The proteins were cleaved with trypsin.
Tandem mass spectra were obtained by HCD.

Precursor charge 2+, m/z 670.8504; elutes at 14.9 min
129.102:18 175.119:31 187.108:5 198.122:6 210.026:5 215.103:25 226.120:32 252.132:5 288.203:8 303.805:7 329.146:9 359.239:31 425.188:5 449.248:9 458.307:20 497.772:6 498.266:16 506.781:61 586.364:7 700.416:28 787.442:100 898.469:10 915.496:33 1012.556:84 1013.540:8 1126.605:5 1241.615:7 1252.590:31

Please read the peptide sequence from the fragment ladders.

Precursor: m/z 670.8504; charge: 2+; neutral mass: 1339.686 Da.

The y series goes from the C-terminus, and its starting value is water plus a proton (19.018):
y1 175.119: +156.101 = R
y2 288.203: +113.084 = L/I
y3 359.239: +71.036 = A
y4 458.307: +99.068 = V
y5 586.364: +128.057 = Q
y6 700.416: +114.052 = N
y7 787.442: +87.026 = S
y8 915.496: +128.054 = Q
y9 1012.556: +97.060 = P
y10 1126.605: +114.049 = N
y11 1241.615: +115.010 = D
Mass difference, last y ion to MH+: 99.08 = V

b series (read from the N-terminus; start 1.007, a proton):
b2 215.103: +214.096 = a gap that may be D + V (this step gives no order)
b3 329.146: +114.043 = N

Match = VDNPQSNQVALR, mass (calc.) = 1339.684 Da. Telling L from I takes more than these masses.

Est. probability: 0.99
Assignments: 787.442 y7 | 1012.556 y9 | 506.781 y9^2+ | 915.496 y8 | 226.120 internal-PQ | 175.119 y1 | 359.239 y3 | 700.416 y6 | 215.103 b2 | 458.307 y4 | 498.266 y9-17^2+ | 898.469 y8-17 | 329.146 b3 | 449.248 y8-18^2+ | 288.203 y2 | 586.364 y5 | 1241.615 y11 | 497.772 y9-18^2+ | 198.122 internal-PQ-28 | 187.108 a2 | 1126.605 y10